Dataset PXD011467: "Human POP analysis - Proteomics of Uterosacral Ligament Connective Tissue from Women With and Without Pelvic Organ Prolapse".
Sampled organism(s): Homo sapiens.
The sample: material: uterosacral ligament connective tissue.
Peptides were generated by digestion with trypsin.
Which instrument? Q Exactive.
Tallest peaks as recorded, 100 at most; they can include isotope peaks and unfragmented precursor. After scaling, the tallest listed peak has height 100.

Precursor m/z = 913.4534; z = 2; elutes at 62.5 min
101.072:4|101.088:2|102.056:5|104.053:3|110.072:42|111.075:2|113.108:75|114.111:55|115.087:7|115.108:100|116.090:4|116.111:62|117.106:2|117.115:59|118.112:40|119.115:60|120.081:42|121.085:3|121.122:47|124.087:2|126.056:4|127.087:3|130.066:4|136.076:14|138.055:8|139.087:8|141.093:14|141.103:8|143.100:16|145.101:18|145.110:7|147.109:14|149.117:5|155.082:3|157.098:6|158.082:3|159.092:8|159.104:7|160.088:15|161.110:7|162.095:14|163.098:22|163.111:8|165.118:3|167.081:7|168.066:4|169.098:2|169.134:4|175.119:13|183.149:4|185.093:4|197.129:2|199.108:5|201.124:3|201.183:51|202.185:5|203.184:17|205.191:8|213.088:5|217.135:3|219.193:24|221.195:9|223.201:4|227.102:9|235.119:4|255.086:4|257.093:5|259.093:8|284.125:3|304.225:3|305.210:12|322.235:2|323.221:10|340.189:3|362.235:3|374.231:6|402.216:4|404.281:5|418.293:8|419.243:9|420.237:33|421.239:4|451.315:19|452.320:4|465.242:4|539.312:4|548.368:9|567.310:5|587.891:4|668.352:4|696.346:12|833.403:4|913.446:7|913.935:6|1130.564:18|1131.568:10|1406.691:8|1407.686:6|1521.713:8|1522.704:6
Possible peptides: not identified